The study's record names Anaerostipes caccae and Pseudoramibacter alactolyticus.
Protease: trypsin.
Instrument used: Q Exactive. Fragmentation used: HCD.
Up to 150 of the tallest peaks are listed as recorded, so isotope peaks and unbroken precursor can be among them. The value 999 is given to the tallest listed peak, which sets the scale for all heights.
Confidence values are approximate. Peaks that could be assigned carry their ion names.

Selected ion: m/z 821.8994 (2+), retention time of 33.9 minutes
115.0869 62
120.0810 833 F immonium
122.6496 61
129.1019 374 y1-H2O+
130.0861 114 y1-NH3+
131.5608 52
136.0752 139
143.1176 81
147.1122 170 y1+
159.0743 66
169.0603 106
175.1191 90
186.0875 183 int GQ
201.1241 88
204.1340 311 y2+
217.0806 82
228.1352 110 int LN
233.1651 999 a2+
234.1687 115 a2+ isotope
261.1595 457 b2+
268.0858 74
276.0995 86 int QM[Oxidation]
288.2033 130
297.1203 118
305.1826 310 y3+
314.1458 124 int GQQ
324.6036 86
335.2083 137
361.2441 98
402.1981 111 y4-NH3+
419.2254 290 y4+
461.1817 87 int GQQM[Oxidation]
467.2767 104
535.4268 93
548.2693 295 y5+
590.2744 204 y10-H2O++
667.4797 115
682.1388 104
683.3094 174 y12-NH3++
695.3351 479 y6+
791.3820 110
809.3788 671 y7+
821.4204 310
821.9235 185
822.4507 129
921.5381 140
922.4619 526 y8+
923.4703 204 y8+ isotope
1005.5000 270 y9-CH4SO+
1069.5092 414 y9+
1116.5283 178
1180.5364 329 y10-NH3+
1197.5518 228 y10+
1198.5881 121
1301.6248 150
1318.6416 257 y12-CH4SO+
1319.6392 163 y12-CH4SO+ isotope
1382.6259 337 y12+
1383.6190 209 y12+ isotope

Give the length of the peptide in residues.
14 amino acid residues.

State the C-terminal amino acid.
K (lysine).

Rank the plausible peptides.
FIGQQM[Oxidation]LNFENTGK
Probability: 99%

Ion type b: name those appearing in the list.
b2.

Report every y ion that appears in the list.
y1, y2, y3, y4, y5, y6, y7, y8, y9, y10 and y12.

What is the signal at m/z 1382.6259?
That peak, m/z 1382.6259, is y12+: the last 12 residues (GQQMLNFENTGK), charge 1+.

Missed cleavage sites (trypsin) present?
Zero missed sites.